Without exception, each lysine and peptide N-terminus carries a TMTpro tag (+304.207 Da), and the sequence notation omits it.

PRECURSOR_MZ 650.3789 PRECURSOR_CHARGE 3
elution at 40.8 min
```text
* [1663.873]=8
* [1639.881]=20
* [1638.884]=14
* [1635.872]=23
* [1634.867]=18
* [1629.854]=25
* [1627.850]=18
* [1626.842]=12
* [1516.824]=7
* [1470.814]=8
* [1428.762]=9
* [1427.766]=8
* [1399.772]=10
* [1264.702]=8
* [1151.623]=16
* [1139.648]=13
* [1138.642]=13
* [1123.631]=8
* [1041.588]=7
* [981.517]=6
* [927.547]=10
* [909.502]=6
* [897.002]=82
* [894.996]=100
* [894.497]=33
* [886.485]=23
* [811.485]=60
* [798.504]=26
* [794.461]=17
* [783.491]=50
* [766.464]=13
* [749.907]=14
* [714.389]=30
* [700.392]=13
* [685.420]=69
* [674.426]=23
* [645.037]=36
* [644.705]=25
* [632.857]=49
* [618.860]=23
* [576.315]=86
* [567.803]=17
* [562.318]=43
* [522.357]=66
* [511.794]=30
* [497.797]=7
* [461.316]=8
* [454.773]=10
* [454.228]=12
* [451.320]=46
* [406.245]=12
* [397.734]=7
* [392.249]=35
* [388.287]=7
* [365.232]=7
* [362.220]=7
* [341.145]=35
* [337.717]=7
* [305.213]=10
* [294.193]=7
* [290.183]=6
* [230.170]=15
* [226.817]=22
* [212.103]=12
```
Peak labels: 451.32 (y1 +K), 522.36 (y2 +A), 685.42 (y3 +Y), 798.50 (y4 +L), 927.55 (y5 +E), 1041.59 (y6 +N), 1138.64 (y7 +P), 461.32 (b1 +R), 674.43 (b3 +VN), 337.72 (b3²⁺), 811.49 (b4 +H), 406.25 (b4²⁺), 454.77 (b5²⁺ +P), 511.79 (b6²⁺ +N), 1151.62 (b7 +E), 576.32 (b7²⁺), 1264.70 (b8 +L), 632.86 (b8²⁺), 1427.77 (b9 +Y), 714.39 (b9²⁺), 749.91 (b10²⁺ +A), 794.46 (b4-NH3), 397.73 (b4-NH3²⁺), 567.80 (b7-NH3²⁺), 783.49 (a4), 1123.63 (a7), 1399.77 (a9), 644.71 (prec-NH3³⁺), 212.10 (internal-PN), 341.15 (internal-PNE), 454.23 (internal-PNEL), 305.21 (cleaved tag), 645.04 (prec-NH3³⁺ 13C), 1139.65 (y7 13C), 1428.76 (b9 13C)
Candidate: RVNHPNELYAK - 0.99
Mods: only the fixed ones
Formula: C75[13C]14H143N21[15N]4O23
Calculated mass: 1948.1140 Da
Precursor mass error: +0.5 ppm
Explained intensity: 59%
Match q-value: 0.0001
Neutral mass: 1948.115 Da
Residues the ladder does not order: V2-N3

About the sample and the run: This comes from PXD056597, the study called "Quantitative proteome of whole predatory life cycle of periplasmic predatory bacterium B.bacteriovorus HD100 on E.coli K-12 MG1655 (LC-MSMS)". The sample analysed here came from Bdellovibrio bacteriovorus HD100. Conditions of this sample: strain: HD100 and K-12 MG1655; material: cell pellet; genotype: wild type; medium: Ca/HEPES buffer. Enzyme: trypsin. Acquisition was done on Orbitrap Fusion Lumos.